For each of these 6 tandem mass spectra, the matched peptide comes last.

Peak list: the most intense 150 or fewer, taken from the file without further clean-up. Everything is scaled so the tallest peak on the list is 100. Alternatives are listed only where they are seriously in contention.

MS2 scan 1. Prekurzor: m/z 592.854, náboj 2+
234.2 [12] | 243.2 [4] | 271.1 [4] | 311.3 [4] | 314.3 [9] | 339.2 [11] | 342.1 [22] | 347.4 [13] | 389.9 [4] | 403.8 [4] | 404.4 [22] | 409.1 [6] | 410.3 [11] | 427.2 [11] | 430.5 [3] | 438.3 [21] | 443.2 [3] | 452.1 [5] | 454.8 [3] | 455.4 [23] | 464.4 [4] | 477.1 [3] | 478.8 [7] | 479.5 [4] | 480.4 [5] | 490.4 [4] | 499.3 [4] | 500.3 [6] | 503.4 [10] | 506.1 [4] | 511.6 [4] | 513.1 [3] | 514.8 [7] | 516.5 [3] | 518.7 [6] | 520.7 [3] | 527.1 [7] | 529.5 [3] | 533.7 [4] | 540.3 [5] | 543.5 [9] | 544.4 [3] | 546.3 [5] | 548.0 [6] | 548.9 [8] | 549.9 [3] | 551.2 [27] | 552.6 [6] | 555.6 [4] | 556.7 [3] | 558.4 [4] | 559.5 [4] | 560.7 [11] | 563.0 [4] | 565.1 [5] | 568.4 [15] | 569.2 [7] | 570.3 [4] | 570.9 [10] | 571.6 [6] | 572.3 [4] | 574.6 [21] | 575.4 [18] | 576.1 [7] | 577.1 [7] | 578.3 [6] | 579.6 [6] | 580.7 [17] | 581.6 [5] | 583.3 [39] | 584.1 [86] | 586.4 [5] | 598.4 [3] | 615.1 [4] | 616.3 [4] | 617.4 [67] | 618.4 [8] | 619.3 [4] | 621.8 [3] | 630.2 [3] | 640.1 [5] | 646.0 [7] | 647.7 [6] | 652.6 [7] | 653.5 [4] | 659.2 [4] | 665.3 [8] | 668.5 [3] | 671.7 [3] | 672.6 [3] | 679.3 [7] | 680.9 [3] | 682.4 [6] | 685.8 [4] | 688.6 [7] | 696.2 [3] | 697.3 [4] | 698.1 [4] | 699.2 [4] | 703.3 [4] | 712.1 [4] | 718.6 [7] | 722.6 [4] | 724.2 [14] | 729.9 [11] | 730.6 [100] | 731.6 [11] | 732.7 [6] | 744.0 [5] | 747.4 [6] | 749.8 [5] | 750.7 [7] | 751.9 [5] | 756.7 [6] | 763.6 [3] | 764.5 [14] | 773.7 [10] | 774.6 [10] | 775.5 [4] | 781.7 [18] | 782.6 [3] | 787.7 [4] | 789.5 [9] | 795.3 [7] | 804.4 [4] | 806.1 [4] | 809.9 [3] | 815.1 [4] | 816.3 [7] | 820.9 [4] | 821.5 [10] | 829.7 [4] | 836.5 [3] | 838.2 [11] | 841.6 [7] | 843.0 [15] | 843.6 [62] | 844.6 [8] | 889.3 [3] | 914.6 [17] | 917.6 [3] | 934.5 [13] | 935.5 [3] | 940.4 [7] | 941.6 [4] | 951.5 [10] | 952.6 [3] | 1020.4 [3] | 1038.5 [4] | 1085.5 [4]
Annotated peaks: y2 +SK (234.2); y3 +L (347.4); y4 +G (404.4); y5 +V (503.4); y6 +N (617.4); y7 +L (730.6); y8 +L (843.6); y9 +A (914.6); y11++ +GN (543.5); b4 (342.1); b5 +L (455.4); b6 +L (568.4); b7 +N (682.4); b8 +V (781.7); b5-NH3 (438.3); b8-NH3 (764.5); b9-NH3 (821.5); a3 (243.2); a4 (314.3); parent-H2O++ (584.1); b6 isotope (569.2); y6 isotope (618.4); y7 isotope (731.6); b8 isotope (782.6); y8 isotope (844.6)
Proposed sequence: VGNALLNVGLSK
How sure: secure
Calculated mass: 1183.6925 Da; Share of listed intensity explained: 43%

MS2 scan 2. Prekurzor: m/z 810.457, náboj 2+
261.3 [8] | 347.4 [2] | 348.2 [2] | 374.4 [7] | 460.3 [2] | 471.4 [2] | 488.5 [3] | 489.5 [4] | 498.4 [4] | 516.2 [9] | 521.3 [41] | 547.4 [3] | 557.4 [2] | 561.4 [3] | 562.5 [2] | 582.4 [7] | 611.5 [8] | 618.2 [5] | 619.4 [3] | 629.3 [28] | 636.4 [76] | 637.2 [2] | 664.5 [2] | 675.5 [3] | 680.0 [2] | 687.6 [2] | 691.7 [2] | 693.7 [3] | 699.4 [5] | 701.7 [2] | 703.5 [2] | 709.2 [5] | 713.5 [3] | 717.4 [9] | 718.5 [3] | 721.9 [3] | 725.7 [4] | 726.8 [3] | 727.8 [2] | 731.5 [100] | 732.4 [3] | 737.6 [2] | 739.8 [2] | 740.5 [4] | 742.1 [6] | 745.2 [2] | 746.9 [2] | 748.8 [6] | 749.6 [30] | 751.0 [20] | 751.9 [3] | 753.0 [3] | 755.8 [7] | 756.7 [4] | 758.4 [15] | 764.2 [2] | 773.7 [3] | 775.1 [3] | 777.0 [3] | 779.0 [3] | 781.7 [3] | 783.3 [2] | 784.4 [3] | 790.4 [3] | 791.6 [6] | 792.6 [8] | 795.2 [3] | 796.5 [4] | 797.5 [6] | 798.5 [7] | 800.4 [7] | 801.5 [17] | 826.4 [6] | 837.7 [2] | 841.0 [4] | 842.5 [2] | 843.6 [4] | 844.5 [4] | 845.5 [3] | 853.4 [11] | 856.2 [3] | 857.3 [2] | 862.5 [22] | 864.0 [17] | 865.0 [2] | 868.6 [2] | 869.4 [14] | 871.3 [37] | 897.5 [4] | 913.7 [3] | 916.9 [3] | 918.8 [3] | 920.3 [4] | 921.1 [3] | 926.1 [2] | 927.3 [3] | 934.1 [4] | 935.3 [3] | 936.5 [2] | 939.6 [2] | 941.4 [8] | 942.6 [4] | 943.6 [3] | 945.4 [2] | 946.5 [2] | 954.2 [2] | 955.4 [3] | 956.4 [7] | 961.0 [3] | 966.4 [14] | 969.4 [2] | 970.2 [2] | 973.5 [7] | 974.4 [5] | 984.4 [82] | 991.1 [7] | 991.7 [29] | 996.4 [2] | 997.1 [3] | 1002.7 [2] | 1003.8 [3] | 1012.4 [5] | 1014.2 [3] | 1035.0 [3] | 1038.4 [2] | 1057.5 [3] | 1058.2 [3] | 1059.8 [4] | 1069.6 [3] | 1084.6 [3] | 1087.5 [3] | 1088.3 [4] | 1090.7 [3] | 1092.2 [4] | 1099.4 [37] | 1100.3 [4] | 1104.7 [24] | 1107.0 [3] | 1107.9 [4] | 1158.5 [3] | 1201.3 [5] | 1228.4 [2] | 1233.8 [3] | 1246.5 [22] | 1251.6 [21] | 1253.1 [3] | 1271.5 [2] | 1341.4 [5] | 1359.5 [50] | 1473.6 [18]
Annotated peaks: y2 +NK (261.3); y4 +FI (521.3); y5 +D (636.4); y6 +I (749.6); y7 +L (862.5); y8 +E (991.7); y9 +I (1104.7); y10 +F (1251.6); y12++ +PI (731.5); b5 (516.2); b6 +I (629.3); b7 +E (758.4); b8 +L (871.3); b9 +I (984.4); b10 +D (1099.4); b11 +F (1246.5); b12 +I (1359.5); b13 +N (1473.6); y7-H2O (844.5); y8-H2O (973.5); b8-H2O (853.4); b9-H2O (966.4); parent-H2O++ (801.5); y5 isotope (637.2); b10 isotope (1100.3)
Proposed sequence: ASPIFIELIDFINK
How sure: secure
Calculated mass: 1618.8970 Da; Share of listed intensity explained: 60%

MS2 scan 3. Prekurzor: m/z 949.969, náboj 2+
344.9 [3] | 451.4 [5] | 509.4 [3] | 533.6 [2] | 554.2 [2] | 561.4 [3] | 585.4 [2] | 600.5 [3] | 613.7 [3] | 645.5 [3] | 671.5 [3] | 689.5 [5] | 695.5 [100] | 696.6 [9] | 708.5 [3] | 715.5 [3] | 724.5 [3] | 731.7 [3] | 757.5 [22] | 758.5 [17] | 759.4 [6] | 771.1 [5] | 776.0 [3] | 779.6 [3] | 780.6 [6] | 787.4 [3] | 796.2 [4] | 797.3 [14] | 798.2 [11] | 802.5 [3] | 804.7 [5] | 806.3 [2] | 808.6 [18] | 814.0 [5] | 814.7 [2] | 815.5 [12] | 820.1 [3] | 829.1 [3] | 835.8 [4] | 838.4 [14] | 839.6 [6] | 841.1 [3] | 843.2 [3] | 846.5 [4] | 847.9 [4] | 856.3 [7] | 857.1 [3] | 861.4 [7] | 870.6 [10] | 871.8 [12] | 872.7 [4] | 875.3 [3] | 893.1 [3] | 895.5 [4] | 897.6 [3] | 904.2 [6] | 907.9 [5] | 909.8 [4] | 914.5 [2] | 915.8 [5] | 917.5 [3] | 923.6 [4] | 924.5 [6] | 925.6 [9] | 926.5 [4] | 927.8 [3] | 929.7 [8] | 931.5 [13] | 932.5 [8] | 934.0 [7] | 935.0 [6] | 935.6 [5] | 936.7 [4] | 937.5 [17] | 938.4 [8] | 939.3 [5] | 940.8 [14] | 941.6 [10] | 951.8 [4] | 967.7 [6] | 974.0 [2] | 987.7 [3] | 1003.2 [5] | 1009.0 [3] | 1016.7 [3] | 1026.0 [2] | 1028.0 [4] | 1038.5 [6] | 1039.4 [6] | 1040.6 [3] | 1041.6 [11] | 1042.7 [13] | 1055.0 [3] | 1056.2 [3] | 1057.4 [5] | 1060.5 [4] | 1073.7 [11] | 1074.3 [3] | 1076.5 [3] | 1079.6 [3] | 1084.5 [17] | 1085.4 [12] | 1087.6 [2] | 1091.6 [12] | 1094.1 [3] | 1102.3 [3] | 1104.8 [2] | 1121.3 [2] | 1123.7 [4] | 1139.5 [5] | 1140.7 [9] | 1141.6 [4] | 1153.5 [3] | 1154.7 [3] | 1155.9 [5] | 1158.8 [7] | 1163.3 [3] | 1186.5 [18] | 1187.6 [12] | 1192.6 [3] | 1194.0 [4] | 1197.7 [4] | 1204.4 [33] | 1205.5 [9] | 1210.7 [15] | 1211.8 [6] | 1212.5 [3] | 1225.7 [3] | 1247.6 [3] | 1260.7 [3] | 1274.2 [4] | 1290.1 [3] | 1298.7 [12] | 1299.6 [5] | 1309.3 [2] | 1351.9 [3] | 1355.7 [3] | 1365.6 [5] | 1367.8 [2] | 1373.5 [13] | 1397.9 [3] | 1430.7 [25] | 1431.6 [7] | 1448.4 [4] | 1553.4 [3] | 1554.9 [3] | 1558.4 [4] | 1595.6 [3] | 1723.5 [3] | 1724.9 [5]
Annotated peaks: y5 (695.5); y6 +L (808.6); y7 +E (937.5); y8 +T (1038.5); y9 +D (1153.5); y10 +G (1210.7); y11 +Y (1373.5); y12 +G (1430.7); y14++ +AQ (815.5); b7 (689.5); b9 +GD (861.4); b11 +TE (1091.6); b12 +L (1204.4); b16 (1724.9); y10-H2O (1192.6); y11-H2O (1355.7); b6-NH3 (509.4); b7-H2O (671.5); b11-H2O (1073.7); b12-H2O (1186.5); parent-H2O++ (940.8); y5 isotope (696.6); y7 isotope (938.4); y9 isotope (1154.7); b12 isotope (1205.5); y10 isotope (1211.8)
Proposed sequence: IGVAQGYGDTELPFFER
How sure: secure
Calculated mass: 1897.9210 Da; Share of listed intensity explained: 37%

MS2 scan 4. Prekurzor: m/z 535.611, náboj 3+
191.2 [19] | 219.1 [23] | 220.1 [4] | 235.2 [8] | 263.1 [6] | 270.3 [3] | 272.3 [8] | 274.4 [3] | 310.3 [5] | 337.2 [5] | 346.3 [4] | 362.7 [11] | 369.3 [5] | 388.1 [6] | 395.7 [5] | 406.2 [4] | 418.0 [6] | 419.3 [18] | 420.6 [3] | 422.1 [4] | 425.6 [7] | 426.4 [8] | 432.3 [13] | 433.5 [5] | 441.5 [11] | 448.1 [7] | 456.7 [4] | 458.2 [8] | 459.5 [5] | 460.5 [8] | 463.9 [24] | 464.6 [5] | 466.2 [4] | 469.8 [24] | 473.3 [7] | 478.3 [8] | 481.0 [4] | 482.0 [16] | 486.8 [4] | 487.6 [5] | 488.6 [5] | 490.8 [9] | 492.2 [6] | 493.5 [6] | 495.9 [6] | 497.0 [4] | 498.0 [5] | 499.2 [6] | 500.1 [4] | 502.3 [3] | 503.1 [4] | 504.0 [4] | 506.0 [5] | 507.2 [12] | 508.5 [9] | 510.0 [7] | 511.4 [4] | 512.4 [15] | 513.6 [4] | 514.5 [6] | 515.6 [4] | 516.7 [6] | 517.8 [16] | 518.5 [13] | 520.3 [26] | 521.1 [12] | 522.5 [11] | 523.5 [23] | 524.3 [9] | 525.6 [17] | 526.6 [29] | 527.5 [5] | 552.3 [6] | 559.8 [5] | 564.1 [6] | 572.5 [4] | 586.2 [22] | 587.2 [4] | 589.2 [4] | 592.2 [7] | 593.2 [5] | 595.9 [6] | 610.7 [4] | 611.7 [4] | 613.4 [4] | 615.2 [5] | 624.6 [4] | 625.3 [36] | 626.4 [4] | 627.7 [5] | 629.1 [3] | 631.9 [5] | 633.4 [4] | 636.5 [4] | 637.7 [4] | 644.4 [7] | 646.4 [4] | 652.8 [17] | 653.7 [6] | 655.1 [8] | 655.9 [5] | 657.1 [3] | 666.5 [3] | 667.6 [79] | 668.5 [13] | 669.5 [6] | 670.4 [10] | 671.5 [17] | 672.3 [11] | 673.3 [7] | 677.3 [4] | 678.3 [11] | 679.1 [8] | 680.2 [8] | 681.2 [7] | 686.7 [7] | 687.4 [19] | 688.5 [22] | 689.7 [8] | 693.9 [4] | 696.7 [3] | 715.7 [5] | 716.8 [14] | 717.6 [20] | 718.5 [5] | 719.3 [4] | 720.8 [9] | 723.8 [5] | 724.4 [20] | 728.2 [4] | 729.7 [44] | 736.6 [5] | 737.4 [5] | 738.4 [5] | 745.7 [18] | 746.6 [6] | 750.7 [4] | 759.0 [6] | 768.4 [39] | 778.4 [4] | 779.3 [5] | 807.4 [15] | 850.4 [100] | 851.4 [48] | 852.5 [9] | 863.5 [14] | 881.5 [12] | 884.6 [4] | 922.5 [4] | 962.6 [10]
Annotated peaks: y4 (552.3); y5 +D (667.6); y6 +T (768.4); y7 +L (881.5); y7++ (441.5); y8++ +V (490.8); b6 (625.3); b7 +V (724.4); b7++ (362.7); b8++ +L (419.3); b9++ +T (469.8); b13++ (729.7); b10-H2O++ (518.5); b6 isotope (626.4); y5 isotope (668.5)
Proposed sequence: HSTDAIVLTDEYLK
How sure: secure
Calculated mass: 1603.8094 Da; Share of listed intensity explained: 22%

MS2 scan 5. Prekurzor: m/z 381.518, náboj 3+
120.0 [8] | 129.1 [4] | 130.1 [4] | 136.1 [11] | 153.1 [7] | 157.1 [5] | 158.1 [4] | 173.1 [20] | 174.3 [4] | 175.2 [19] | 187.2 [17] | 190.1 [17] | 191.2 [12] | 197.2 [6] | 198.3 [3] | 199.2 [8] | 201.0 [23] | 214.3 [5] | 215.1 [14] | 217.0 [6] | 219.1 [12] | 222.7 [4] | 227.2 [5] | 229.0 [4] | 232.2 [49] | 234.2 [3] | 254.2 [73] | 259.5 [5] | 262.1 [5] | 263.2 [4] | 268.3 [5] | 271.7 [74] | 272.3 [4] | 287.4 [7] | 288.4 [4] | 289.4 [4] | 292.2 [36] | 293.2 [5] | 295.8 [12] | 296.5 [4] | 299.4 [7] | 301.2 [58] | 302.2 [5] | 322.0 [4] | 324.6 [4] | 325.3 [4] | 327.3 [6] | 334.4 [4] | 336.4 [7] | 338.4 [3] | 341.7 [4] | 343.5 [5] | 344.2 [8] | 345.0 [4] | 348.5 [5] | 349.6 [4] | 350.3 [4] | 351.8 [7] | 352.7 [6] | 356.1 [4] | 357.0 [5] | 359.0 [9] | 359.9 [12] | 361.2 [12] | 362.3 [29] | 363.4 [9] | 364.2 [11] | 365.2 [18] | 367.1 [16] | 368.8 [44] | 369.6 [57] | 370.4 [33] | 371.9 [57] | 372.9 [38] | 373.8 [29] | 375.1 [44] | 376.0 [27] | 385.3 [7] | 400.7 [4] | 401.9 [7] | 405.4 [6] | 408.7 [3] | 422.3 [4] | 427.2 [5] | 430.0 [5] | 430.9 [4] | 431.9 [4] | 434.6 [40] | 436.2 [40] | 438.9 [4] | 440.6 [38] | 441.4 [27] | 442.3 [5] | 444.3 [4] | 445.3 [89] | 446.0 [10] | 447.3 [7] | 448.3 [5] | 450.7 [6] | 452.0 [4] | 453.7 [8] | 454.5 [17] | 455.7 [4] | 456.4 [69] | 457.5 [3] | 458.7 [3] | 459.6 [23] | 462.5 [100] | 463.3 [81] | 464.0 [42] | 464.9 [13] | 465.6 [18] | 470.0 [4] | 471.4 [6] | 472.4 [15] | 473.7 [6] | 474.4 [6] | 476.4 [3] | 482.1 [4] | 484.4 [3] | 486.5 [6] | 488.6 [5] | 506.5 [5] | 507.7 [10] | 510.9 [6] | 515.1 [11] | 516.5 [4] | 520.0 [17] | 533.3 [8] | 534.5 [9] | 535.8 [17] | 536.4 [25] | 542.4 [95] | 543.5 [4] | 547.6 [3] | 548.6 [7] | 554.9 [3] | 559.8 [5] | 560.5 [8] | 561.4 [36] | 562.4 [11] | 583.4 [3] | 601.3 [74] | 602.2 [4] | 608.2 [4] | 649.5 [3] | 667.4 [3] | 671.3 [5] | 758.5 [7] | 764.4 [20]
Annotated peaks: y1 +R (175.2); y2 +G (232.2); y4 +YF (542.4); y4++ (271.7); y6 +SE (758.5); y7++ +M (445.3); b2 +RP (254.2); b3 +M (385.3); b4 +S (472.4); b5 +E (601.3); b5++ (301.2); b6 +Y (764.4); b7++ +F (456.4); y2-NH3 (215.1); y3-H2O (361.2); F immonium (120.0); Y immonium (136.1); y4 isotope (543.5); b5 isotope (602.2)
Proposed sequence: RPMSEYFGR
How sure: secure
Calculated mass: 1141.5339 Da; Share of listed intensity explained: 31%

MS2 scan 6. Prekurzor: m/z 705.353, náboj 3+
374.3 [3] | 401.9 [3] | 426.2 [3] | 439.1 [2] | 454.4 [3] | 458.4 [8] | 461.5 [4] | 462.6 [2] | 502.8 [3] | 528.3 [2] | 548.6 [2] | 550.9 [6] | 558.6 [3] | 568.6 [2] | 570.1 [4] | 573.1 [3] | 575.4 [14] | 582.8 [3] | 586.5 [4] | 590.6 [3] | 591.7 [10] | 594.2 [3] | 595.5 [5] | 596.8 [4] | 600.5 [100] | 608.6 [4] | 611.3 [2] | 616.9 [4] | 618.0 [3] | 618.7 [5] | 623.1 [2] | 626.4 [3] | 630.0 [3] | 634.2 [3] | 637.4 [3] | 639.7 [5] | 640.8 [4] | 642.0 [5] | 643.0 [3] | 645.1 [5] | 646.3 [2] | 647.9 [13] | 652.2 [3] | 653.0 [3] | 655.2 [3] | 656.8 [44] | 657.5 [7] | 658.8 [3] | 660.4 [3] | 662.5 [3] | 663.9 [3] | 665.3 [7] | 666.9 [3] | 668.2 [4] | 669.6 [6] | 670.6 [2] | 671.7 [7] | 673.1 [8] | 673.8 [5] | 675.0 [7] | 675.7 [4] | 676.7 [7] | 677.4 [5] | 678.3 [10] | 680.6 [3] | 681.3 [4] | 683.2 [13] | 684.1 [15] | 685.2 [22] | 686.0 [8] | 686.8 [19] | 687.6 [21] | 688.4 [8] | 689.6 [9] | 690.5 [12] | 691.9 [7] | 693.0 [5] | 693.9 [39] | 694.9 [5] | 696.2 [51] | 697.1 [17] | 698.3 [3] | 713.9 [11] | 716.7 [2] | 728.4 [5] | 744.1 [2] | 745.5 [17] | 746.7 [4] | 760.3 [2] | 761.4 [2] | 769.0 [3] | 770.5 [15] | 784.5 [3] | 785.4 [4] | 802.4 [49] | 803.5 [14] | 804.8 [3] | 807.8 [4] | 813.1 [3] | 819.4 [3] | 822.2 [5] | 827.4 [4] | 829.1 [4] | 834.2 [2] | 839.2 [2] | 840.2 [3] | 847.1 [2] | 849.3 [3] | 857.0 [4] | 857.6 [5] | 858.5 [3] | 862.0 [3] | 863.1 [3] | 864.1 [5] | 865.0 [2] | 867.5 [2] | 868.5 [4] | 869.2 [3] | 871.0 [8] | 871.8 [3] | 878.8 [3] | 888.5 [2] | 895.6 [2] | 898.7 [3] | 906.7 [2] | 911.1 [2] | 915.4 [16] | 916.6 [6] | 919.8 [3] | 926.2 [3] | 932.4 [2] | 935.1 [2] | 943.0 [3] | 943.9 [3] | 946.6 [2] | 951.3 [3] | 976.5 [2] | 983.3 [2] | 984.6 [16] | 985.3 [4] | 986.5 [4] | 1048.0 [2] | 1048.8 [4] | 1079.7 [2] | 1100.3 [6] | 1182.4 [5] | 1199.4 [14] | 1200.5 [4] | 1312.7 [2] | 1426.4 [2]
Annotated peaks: y3 +NLK (374.3); y5 +NS (575.4); y7 +GL (745.5); y8 +G (802.4); y9 +L (915.4); y13++ (693.9); b8 (986.5); b10 +NV (1199.4); b11++ +L (656.8); b13++ +GG (713.9); b14++ +L (770.5); b16++ +NS (871.0); b11-H2O++ (647.9); b10++ or b5 (600.5); b12++ or y13-H2O++ (685.2); b18++ or y18-H2O++ (984.6); y7 isotope (746.7); y8 isotope (803.5); y9 isotope (916.6); b10 isotope (1200.5)
Proposed sequence: QDNIEQEENVLGGLNSNLK
How sure: secure
Calculated mass: 2113.0287 Da; Share of listed intensity explained: 40%

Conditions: Organisms in this study: Bathymodiolus thermophilus and Bathymodiolus azoricus. The proteins had been digested by trypsin. Fragment masses are of low resolution, good to about 0.5 m/z.